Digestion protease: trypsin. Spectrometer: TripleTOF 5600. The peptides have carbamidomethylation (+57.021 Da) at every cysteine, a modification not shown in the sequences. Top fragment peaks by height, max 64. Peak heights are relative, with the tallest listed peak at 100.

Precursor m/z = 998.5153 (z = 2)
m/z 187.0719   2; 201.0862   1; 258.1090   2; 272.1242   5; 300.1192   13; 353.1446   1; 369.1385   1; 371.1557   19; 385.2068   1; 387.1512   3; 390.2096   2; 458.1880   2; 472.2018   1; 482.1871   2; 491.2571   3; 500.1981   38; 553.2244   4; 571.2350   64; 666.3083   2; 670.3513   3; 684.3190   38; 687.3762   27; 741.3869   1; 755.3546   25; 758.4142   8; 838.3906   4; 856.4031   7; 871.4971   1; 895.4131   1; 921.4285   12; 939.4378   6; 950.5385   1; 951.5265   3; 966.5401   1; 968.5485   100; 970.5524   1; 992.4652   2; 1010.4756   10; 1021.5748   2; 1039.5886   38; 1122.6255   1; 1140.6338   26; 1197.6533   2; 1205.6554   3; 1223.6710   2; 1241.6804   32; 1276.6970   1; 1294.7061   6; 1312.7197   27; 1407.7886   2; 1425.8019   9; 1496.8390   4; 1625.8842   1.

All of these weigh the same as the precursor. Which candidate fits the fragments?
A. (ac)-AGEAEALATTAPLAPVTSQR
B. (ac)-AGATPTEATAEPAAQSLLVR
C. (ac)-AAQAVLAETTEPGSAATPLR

Selected: A, (ac)-AGEAEALATTAPLAPVTSQR. Matched b and y ion counts: 20 for A, 0 for B and 0 for C.

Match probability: 99%
Fragment matches: 187.07 is GE internal, 201.09 is EA internal, 258.11 is GEA internal, 272.12 is a(3)+, 300.12 is b(3)+, 353.14 is b(4)-H2O+, 371.16 is b(4)+, 385.21 is AEAL internal, 387.15 is GEAE internal, 390.21 is y(3)+, 472.20 is a(5)+, 482.19 is b(5)-H2O+, 491.26 is y(4)+, 500.20 is b(5)+, 553.22 is b(6)-H2O+, 571.24 is b(6)+, 666.31 is b(7)-H2O+, 670.35 is y(6)-NH3+, 684.32 is b(7)+, 687.38 is y(6)+, 741.39 is y(7)-NH3+, 755.35 is b(8)+, 758.41 is y(7)+, 838.39 is b(9)-H2O+, 856.40 is b(9)+, 871.50 is y(8)+, 939.44 is b(10)-H2O+, 950.54 is y(9)-H2O+, 951.53 is y(9)-NH3+, 968.55 is y(9)+, 1010.48 is b(11)-H2O+, 1021.57 is y(10)-H2O+, 1039.59 is y(10)+, 1122.63 is y(11)-H2O+, 1140.63 is y(11)+, 1223.67 is y(12)-H2O+, 1241.68 is y(12)+, 1294.71 is y(13)-H2O+, 1312.72 is y(13)+, 1407.79 is y(14)-H2O+, 1425.80 is y(14)+, 1496.84 is y(15)+, 1625.88 is y(16)+